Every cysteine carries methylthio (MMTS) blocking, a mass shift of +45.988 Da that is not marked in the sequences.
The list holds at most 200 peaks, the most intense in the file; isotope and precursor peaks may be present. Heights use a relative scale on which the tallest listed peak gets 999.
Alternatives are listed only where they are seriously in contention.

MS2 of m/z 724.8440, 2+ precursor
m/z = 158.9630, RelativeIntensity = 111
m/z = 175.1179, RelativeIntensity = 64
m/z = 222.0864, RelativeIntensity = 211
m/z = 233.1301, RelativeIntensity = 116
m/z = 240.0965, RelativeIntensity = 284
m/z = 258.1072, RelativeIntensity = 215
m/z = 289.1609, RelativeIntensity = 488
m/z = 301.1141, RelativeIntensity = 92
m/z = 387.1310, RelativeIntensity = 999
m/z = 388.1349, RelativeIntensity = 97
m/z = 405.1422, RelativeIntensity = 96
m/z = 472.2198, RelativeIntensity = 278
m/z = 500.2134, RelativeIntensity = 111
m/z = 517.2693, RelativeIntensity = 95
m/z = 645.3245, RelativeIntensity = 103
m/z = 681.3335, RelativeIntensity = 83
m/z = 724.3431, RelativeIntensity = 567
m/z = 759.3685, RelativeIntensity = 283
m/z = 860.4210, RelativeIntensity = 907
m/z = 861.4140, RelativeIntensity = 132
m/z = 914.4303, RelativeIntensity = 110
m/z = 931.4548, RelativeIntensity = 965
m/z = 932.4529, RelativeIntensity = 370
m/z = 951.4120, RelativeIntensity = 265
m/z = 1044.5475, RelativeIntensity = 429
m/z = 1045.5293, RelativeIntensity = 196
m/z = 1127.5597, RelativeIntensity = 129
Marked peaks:
387.1310 → b3-H2O
931.4548 → y8
860.4210 → y7
289.1609 → y2
1044.5475 → y9
932.4529 → y8 iso1
240.0965 → b2-H2O
759.3685 → y6
258.1072 → b2
500.2134 → b4-H2O
914.4303 → y8-NH3
645.3245 → y5
388.1349 → b3-H2O iso1
405.1422 → b3
517.2693 → y4
175.1179 → y1
Proposed sequence: EQM(+15.99)IATNQLDNR (almost certain, 99%)
Mods: oxidation on M3
Chemical formula: C57H97N19O23S
Share of listed intensity explained: 72%
Backbone bonds with an ion: 9 of 11
Protein: Phospholipid-transporting ATPase DNF1 (DNF1, P32660)
Residues: 1532-1543
Protein's organism: Saccharomyces cerevisiae
Precursor neutral mass: 1447.673 Da

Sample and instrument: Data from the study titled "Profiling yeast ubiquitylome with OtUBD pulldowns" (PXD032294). The origin of the sample is Saccharomyces cerevisiae. Recorded for this sample: material: whole cell lysate, affinity pulldown eluate; medium: YPD; time: mid-exponential phase. Proteolytic enzyme: trypsin. Acquisition instrument: Q Exactive.